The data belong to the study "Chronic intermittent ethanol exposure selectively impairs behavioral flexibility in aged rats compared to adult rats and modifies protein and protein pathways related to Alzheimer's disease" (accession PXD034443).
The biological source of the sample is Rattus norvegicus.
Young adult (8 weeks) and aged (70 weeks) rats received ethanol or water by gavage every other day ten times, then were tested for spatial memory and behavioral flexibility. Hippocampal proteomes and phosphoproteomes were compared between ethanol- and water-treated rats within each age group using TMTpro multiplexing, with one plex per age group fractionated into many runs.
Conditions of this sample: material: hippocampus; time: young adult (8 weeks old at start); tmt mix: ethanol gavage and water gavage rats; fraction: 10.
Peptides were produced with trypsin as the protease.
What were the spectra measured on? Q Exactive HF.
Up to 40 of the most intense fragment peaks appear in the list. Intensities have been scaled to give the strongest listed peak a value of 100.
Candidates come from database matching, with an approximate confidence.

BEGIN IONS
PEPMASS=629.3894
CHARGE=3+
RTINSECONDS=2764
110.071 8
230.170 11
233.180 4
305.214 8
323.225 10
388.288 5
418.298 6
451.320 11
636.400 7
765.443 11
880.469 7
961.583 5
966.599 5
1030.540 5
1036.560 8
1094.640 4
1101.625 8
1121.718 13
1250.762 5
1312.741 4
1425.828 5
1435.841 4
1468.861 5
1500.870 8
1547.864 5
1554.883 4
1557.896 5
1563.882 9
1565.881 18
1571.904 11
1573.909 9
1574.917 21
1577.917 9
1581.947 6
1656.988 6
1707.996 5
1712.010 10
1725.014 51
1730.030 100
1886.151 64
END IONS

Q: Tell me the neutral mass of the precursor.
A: 1885.146 Da, which is the difference m/z − 1.00728 multiplied by 3.

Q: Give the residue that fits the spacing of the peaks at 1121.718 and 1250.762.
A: Observed 129.044, residue mass 129.043, matched to glutamate (E).

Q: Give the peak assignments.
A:
- whole tag, 305.21
- b1, 418.30
- y1, 451.32
- y3, 636.40
- y4, 765.44
- y5, 880.47
- y7, 1036.56
- b5, 1121.72
- b6, 1250.76
- b8, 1435.84
- y8, 1468.86
- p, 1886.15

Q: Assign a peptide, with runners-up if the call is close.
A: (+304.21)-LK(+304.21)GVDEGQK(+304.21)
Probability: 99%

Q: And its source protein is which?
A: Ankyrin 3 (Ank3, A0ABK0M8U1), residues 3276 to 3284.

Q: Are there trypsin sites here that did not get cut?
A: Total missed: 1 (after K2).

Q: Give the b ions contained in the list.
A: b1, b5, b6 and b8.

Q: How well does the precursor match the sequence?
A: That is an error of +0.5 ppm, since the calculated m/z is 629.3891.